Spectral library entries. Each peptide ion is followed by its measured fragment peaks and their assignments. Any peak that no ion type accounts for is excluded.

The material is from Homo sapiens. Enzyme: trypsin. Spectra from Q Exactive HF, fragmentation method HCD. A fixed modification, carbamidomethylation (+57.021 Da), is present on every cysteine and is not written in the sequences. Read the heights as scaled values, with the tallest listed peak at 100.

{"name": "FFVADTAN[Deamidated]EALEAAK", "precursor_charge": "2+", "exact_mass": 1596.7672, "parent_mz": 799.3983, "peakList": [[120.08, 89.7, "immonium F"], [129.10, 13.9, "y1-H2O"], [130.09, 6.0, "y1-NH3"], [143.12, 11.6, "internal VA-CO"], [147.11, 13.0, "y1"], [171.11, 9.9, "internal VA"], [200.14, 5.7, "y2-H2O"], [201.13, 5.9, "y2-NH3"], [218.15, 6.2, "y2"], [219.15, 7.5, "internal FV-CO"], [247.15, 5.2, "internal FV"], [267.15, 95.7, "a2"], [286.14, 6.0, "internal VAD"], [289.19, 10.0, "y3"], [295.15, 100.0, "b2"], [394.21, 18.3, "b3"], [418.23, 11.0, "y4"], [531.32, 9.0, "y5"], [602.36, 9.6, "y6"], [731.39, 10.7, "y7"], [790.40, 4.8, "precursor-H2O²⁺"], [846.42, 17.2, "y8"], [917.47, 18.4, "y9"], [1018.52, 16.5, "y10"], [1133.55, 25.2, "y11"], [1186.58, 4.6, "y12-H2O"], [1204.58, 36.7, "y12"], [1303.65, 19.5, "y13"]]}
Match confidence: 0.98

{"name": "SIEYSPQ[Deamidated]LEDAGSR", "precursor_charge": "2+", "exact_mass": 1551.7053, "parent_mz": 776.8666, "peakList": [[136.08, 12.2, "immonium Y"], [173.13, 60.1, "a2"], [175.12, 15.7, "y1"], [201.12, 44.3, "b2"], [215.14, 3.5, "internal IE-CO"], [227.10, 4.8, "internal PQ[Deamidated]"], [243.14, 5.5, "internal IE"], [265.12, 8.3, "internal EY-CO"], [275.11, 4.9, "internal EY-H2O"], [293.11, 7.2, "internal EY"], [319.17, 4.1, "y3"], [330.17, 30.0, "b3"], [372.18, 4.4, "internal Q[Deamidated]LE"], [390.21, 20.0, "y4"], [487.23, 16.8, "y9²⁺"], [493.23, 3.2, "b4"], [505.24, 9.3, "y5"], [580.27, 3.2, "b5"], [634.28, 10.1, "y6"], [747.37, 13.8, "y7"], [876.41, 6.9, "y8"], [955.46, 3.2, "y9-H2O"], [973.46, 100.0, "y9"], [1042.48, 3.5, "y10-H2O"], [1060.50, 44.3, "y10"], [1223.56, 29.3, "y11"], [1334.60, 3.7, "y12-H2O"], [1352.60, 14.5, "y12"]]}
Match confidence: 0.99